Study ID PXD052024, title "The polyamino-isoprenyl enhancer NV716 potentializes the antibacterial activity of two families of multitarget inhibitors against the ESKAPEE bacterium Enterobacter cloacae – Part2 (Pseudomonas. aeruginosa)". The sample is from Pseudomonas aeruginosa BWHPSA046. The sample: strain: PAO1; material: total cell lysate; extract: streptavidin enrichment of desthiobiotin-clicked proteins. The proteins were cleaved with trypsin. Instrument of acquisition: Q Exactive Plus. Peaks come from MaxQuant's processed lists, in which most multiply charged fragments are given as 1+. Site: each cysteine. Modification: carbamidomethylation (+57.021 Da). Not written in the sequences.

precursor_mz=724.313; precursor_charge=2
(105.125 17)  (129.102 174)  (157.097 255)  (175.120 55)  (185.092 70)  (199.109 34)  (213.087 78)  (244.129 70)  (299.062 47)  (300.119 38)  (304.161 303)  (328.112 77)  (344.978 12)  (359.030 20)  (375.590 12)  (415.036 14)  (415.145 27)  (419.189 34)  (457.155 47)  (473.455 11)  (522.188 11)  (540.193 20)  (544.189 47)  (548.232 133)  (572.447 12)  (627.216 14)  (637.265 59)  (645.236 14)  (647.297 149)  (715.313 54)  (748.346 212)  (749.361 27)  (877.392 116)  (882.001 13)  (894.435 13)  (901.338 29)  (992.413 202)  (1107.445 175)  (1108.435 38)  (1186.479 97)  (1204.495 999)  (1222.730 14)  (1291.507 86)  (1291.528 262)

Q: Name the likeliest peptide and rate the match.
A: GVSPDDETVEDER [almost certain, 99%]

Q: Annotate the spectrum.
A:
- 129.102: a2
- 157.097: b2
- 175.120: y1
- 185.092: int(SP)
- 213.087: int(PD)
- 244.129: b3
- 300.119: int(SPD)
- 304.161: y2
- 328.112: int(PDD)
- 415.145: int(SPDD)
- 419.189: y3
- 457.155: int(PDDE)
- 548.232: y4
- 637.265: y11-H2O++
- 647.297: y5
- 715.313: parent-H2O++
- 748.346: y6
- 877.392: y7
- 992.413: y8
- 1107.445: y9
- 1186.479: y10-H2O
- 1204.495: y10
- 1291.528: y11